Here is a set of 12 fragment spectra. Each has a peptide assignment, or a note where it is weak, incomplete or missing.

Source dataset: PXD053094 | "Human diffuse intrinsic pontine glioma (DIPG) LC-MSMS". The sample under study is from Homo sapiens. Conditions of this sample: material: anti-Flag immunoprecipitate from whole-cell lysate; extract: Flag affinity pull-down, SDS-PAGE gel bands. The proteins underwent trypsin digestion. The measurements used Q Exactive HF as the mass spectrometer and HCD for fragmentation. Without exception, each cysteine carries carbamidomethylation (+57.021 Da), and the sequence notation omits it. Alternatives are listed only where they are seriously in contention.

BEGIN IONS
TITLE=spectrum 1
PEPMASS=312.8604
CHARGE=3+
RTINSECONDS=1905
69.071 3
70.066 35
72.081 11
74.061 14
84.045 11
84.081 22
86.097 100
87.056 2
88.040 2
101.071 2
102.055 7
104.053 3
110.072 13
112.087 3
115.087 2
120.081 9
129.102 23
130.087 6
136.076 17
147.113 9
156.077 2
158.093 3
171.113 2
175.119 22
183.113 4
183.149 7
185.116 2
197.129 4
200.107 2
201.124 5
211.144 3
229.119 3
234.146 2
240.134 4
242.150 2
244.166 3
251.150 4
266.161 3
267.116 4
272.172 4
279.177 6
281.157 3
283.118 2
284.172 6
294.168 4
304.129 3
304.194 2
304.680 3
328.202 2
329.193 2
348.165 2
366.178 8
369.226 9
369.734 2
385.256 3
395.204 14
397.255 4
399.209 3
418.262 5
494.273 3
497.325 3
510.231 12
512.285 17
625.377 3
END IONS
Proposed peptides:
1. TPIQKPPR	99%
Organism: Homo sapiens | Neutral mass: 935.559 Da
Assignments:
m/z 70.066: imm. P
m/z 74.061: a1
m/z 84.045: imm. Q-17
m/z 84.081: imm. K-17
m/z 86.097: imm. L/I
m/z 101.071: imm. Q
m/z 112.087: imm. R-17
m/z 158.093: y1-17
m/z 171.113: a2
m/z 175.119: y1
m/z 183.149: int. PI-28
m/z 185.116: y3^2+
m/z 211.144: int. PI
m/z 242.150: int. IQ
m/z 272.172: y2
m/z 279.177: y7^3+
m/z 304.680: y5-17^2+
m/z 369.226: y3
m/z 369.734: y6^2+
m/z 418.262: y7^2+
m/z 497.325: y4
m/z 625.377: y5

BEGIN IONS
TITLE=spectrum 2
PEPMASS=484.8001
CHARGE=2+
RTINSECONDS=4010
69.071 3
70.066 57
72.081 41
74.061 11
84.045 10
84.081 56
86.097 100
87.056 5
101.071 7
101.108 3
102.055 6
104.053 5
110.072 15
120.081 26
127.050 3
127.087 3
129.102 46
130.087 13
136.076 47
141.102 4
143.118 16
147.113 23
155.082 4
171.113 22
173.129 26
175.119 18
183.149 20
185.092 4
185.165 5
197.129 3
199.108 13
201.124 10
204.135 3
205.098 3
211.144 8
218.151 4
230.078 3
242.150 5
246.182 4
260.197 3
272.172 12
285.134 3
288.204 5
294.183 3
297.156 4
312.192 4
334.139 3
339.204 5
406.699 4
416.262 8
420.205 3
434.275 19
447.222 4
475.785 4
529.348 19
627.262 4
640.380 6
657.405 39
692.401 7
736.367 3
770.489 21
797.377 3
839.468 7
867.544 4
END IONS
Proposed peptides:
1. TPIQLQLR	99%
Organism: Homo sapiens | Neutral mass: 967.586 Da
Assignments:
m/z 70.066: imm. P
m/z 74.061: a1
m/z 84.045: imm. Q-17
m/z 86.097: imm. L/I
m/z 101.071: imm. Q
m/z 171.113: a2
m/z 175.119: y1
m/z 183.149: int. PI-28
m/z 199.108: b2
m/z 211.144: int. PI
m/z 242.150: int. IQ
m/z 288.204: y2
m/z 294.183: b3-18
m/z 312.192: b3
m/z 339.204: int. PIQ
m/z 416.262: y3
m/z 434.275: y7^2+
m/z 529.348: y4
m/z 640.380: y5-17
m/z 657.405: y5
m/z 770.489: y6
m/z 867.544: y7

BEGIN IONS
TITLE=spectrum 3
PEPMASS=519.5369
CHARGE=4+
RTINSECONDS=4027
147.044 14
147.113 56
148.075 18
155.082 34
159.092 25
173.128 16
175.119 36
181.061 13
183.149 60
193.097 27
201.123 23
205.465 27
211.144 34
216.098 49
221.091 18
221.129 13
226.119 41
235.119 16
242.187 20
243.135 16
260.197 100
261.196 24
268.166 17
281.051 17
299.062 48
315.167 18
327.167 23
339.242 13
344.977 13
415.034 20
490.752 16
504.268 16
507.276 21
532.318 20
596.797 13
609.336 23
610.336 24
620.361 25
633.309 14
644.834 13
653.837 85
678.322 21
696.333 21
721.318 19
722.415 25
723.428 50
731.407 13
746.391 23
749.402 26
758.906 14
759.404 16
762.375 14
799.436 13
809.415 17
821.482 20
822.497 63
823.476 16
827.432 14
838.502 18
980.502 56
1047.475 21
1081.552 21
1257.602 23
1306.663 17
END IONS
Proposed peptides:
1. YGPLKPLPQTPHLEEDLK	99%
Organism: Homo sapiens | Neutral mass: 2074.118 Da
Assignments:
m/z 147.113: y1
m/z 193.097: a2
m/z 221.091: b2
m/z 242.187: y2-18
m/z 260.197: y2
m/z 268.166: int. GPL
m/z 327.167: int. PQT
m/z 339.242: int. PLK
m/z 490.752: y8^2+
m/z 504.268: y4
m/z 596.797: y10-17^2+
m/z 633.309: y5
m/z 644.834: y11-18^2+
m/z 653.837: y11^2+
m/z 721.318: int. PHLEED
m/z 746.391: y6
m/z 758.906: y13^2+
m/z 759.404: y13^2+ 13C
m/z 980.502: y8
m/z 1081.552: y9
m/z 1306.663: y11

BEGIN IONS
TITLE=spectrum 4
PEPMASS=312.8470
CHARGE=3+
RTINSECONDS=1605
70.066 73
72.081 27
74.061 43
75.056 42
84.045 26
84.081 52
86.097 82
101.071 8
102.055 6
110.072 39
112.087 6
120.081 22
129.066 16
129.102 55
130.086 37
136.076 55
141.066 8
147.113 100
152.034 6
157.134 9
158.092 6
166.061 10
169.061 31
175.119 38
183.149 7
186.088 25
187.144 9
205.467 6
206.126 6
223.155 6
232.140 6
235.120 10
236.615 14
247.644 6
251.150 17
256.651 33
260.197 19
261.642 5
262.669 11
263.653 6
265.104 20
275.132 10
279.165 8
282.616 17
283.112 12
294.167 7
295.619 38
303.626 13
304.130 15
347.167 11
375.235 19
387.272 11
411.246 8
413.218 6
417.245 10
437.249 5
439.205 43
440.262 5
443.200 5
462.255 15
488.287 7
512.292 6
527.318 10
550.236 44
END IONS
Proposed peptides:
1. TPLHAAAQK	80%
Neutral mass: 935.519 Da
Assignments:
m/z 70.066: imm. P
m/z 74.061: y1^2+
m/z 84.045: imm. Q-17
m/z 84.081: imm. K-17
m/z 86.097: imm. L/I
m/z 101.071: imm. Q
m/z 110.072: imm. H
m/z 129.102: y1-18
m/z 130.086: y1-17
m/z 147.113: y1
m/z 279.165: y8^3+
m/z 417.245: y4
m/z 488.287: y5

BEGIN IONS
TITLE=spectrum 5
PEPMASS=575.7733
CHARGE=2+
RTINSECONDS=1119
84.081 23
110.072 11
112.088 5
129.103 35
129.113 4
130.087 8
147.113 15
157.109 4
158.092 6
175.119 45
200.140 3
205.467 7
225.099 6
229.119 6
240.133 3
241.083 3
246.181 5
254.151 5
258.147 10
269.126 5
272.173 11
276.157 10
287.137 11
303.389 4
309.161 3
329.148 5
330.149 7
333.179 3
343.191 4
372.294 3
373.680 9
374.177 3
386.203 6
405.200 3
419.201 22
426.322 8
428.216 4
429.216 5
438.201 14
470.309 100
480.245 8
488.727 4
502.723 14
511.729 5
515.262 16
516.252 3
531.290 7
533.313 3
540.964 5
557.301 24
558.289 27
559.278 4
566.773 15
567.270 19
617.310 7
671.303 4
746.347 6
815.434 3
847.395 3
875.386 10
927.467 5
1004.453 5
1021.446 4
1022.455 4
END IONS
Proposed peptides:
1. RWHHEEEK	99%
Organism: Homo sapiens | Neutral mass: 1149.532 Da
Assignments:
m/z 84.081: imm. K-17
m/z 110.072: imm. H
m/z 112.088: imm. R-17
m/z 129.103: y1-18
m/z 129.113: a1
m/z 130.087: y1-17
m/z 147.113: y1
m/z 258.147: y2-18
m/z 276.157: y2
m/z 309.161: b4^2+
m/z 343.191: b2
m/z 373.680: b5^2+
m/z 405.200: y3
m/z 438.201: b6^2+
m/z 480.245: b3
m/z 488.727: y7-18^2+
m/z 502.723: b7^2+
m/z 566.773: p-18^2+
m/z 567.270: p-17^2+
m/z 617.310: b4
m/z 671.303: y5
m/z 746.347: b5
m/z 847.395: a6
m/z 875.386: b6
m/z 1004.453: b7

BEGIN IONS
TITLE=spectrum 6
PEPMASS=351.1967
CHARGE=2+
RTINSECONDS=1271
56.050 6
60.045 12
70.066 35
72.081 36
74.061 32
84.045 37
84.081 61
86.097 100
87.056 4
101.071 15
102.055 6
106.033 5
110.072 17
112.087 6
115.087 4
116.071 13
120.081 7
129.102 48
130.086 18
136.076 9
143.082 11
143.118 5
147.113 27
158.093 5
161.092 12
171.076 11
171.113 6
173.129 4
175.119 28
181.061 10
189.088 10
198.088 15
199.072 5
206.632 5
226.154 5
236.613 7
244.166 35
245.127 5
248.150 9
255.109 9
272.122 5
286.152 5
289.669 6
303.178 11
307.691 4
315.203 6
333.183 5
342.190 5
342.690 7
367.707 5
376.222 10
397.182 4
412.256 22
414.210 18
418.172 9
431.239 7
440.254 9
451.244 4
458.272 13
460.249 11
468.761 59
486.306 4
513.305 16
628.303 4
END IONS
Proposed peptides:
1. STTPAPK	99%
Organism: Homo sapiens | Neutral mass: 700.379 Da
Assignments:
m/z 60.045: a1
m/z 70.066: imm. P
m/z 74.061: imm. T
m/z 84.081: imm. K-17
m/z 129.102: y1-18
m/z 130.086: y1-17
m/z 147.113: y1
m/z 161.092: a2
m/z 171.076: b2-18
m/z 189.088: b2
m/z 206.632: y4^2+
m/z 226.154: y2-18
m/z 244.166: y2
m/z 248.150: y5-18^2+
m/z 272.122: b3-18
m/z 315.203: y3
m/z 342.190: p-18^2+
m/z 412.256: y4
m/z 513.305: y5

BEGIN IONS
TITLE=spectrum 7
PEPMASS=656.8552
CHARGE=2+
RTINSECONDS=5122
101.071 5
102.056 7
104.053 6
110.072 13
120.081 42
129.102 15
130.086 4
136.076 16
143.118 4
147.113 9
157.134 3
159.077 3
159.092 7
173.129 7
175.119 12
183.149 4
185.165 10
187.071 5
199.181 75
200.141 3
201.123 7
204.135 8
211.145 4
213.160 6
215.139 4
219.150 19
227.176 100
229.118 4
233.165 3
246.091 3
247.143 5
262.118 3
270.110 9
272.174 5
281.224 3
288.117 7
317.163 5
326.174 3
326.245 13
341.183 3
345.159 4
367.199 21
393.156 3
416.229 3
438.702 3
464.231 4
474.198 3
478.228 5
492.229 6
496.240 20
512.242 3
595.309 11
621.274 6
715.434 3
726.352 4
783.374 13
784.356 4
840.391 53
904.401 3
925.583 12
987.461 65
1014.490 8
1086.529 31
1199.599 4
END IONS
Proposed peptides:
1. LLVFGGMVEYGK	99%
Organism: Homo sapiens | Neutral mass: 1311.696 Da
Assignments:
m/z 102.056: imm. E
m/z 104.053: imm. M
m/z 120.081: imm. F
m/z 129.102: y1-18
m/z 130.086: y1-17
m/z 136.076: imm. Y
m/z 147.113: y1
m/z 185.165: int. LV-28
m/z 199.181: a2
m/z 201.123: int. VE-28
m/z 204.135: y2
m/z 213.160: int. LV
m/z 219.150: int. VF-28
m/z 227.176: b2
m/z 229.118: int. VE
m/z 246.091: int. GGM
m/z 247.143: int. VF
m/z 262.118: int. FGG
m/z 326.245: b3
m/z 345.159: int. GGMV
m/z 367.199: y3
m/z 478.228: y4-18
m/z 496.240: y4
m/z 595.309: y5
m/z 726.352: y6
m/z 783.374: y7
m/z 840.391: y8
m/z 987.461: y9
m/z 1086.529: y10

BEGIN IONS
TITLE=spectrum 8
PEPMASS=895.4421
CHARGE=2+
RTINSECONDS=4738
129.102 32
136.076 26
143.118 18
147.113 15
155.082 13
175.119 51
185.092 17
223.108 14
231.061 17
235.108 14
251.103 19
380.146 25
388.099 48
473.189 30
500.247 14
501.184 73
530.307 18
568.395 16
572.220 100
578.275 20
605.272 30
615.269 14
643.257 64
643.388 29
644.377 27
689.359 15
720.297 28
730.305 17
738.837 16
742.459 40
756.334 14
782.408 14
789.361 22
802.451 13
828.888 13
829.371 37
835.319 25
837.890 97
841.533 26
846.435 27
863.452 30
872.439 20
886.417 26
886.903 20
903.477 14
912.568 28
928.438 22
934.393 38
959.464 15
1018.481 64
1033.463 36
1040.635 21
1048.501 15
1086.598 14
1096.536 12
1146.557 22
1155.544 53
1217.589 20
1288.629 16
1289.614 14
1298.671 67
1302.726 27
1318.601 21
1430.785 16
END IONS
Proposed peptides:
1. M[Oxidation]PDQFDQAVVLNQLR	90%
Organism: Homo sapiens | Neutral mass: 1788.870 Da
Assignments:
m/z 175.119: y1
m/z 530.307: y4
m/z 643.388: y5
m/z 742.459: y6
m/z 841.533: y7
m/z 863.452: p-64^2+
m/z 912.568: y8
m/z 1040.635: y9
m/z 1302.726: y11
m/z 1430.785: y12

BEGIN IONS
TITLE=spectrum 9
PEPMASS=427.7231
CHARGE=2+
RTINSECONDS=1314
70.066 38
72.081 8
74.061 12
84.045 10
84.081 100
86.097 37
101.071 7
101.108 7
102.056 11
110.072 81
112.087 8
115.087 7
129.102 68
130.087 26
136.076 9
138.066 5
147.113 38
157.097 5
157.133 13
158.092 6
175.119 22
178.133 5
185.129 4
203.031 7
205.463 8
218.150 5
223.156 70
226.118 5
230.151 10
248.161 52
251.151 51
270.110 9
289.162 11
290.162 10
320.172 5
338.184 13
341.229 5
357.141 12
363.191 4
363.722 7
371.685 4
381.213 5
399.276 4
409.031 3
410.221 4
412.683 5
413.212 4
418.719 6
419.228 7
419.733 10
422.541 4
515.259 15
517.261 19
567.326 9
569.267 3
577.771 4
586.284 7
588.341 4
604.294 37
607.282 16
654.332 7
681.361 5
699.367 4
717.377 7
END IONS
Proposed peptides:
1. HISPGDTK	99%
Organism: Homo sapiens | Neutral mass: 853.432 Da
Assignments:
m/z 70.066: imm. P
m/z 74.061: imm. T
m/z 84.081: imm. K-17
m/z 86.097: imm. L/I
m/z 101.108: imm. K
m/z 110.072: imm. H
m/z 129.102: y1-18
m/z 130.087: y1-17
m/z 147.113: y1
m/z 223.156: a2
m/z 230.151: y2-18
m/z 248.161: y2
m/z 251.151: b2
m/z 270.110: int. PGD
m/z 320.172: b3-18
m/z 338.184: b3
m/z 357.141: int. SPGD
m/z 363.191: y3
m/z 418.719: p-18^2+
m/z 517.261: y5
m/z 586.284: y6-18
m/z 604.294: y6
m/z 607.282: b6
m/z 699.367: y7-18
m/z 717.377: y7

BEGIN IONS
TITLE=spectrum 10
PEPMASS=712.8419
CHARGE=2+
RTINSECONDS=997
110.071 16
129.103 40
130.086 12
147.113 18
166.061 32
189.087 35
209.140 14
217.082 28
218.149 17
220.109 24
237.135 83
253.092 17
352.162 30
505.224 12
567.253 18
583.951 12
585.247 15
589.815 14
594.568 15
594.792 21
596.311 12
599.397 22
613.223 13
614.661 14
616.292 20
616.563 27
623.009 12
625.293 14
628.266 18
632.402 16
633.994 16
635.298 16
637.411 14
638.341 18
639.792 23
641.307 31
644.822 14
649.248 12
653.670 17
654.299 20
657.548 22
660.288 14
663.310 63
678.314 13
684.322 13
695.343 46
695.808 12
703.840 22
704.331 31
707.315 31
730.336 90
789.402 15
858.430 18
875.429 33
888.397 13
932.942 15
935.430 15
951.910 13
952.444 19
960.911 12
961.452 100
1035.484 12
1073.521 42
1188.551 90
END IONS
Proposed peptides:
1. VHDSQKPQDQDK	99%
Organism: Homo sapiens | Neutral mass: 1423.669 Da
Assignments:
m/z 110.071: imm. H
m/z 129.103: y1-18
m/z 130.086: y1-17
m/z 147.113: y1
m/z 209.140: a2
m/z 237.135: b2
m/z 253.092: int. HD
m/z 352.162: b3
m/z 505.224: y4
m/z 567.253: b5
m/z 639.792: b11^2+
m/z 654.299: y11-18^2+
m/z 663.310: y11^2+
m/z 678.314: b6-17
m/z 695.343: b6
m/z 703.840: p-18^2+
m/z 704.331: p-17^2+
m/z 730.336: y6
m/z 858.430: y7
m/z 1035.484: b9
m/z 1073.521: y9
m/z 1188.551: y10

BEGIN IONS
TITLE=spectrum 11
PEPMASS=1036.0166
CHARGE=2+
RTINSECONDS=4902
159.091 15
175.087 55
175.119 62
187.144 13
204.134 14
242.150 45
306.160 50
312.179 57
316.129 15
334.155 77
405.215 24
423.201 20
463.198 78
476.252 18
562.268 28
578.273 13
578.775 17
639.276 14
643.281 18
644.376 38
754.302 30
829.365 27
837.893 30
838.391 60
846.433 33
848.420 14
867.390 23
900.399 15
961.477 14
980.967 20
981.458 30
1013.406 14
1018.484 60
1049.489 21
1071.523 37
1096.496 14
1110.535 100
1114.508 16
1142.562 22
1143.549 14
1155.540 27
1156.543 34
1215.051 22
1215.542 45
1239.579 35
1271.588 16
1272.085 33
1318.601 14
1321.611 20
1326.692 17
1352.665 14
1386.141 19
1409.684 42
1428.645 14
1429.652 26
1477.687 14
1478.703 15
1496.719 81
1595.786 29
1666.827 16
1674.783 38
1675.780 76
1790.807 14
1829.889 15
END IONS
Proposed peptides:
1. LQYAVSGLEPLAWSEDHR	99%
Organism: Homo sapiens | Neutral mass: 2070.019 Da
Assignments:
m/z 159.091: imm. W
m/z 175.119: y1
m/z 242.150: b2
m/z 312.179: y2
m/z 405.215: b3
m/z 476.252: b4
m/z 643.281: y5
m/z 829.365: y6
m/z 900.399: y7
m/z 1110.535: y9
m/z 1239.579: y10
m/z 1352.665: y11
m/z 1409.684: y12
m/z 1478.703: y13-18
m/z 1496.719: y13
m/z 1595.786: y14
m/z 1666.827: y15
m/z 1829.889: y16

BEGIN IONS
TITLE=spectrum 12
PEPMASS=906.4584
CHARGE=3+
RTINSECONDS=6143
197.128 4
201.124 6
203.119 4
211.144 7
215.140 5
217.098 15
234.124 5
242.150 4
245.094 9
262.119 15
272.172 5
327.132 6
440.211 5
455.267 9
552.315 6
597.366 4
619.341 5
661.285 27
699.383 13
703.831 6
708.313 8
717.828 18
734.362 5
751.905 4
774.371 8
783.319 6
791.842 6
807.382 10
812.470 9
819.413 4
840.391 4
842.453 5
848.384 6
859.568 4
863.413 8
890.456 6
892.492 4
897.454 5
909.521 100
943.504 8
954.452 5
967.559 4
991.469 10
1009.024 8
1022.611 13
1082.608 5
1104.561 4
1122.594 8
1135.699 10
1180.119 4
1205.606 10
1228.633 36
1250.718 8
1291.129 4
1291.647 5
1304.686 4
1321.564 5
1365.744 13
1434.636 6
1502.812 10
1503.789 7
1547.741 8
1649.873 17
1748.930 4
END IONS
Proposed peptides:
1. FNPDNLMHVFHDDLLPLFYTLR	99%
Organism: Homo sapiens | Neutral mass: 2716.353 Da
Assignments:
m/z 197.128: int. TL-18
m/z 211.144: int. LP
m/z 215.140: int. TL
m/z 234.124: a2
m/z 245.094: b2-17
m/z 262.119: b2
m/z 327.132: int. NPD
m/z 455.267: y7^2+
m/z 552.315: y4
m/z 699.383: y5
m/z 708.313: int. PDNLMH
m/z 751.905: y12^2+
m/z 791.842: b13^2+
m/z 812.470: y6
m/z 848.384: b14^2+
m/z 892.492: y7-17
m/z 909.521: y7
m/z 943.504: y15^2+
m/z 1009.024: y16^2+
m/z 1022.611: y8
m/z 1122.594: y18^2+
m/z 1135.699: y9
m/z 1228.633: y20^2+
m/z 1250.718: y10
m/z 1365.744: y11
m/z 1502.812: y12
m/z 1649.873: y13
m/z 1748.930: y14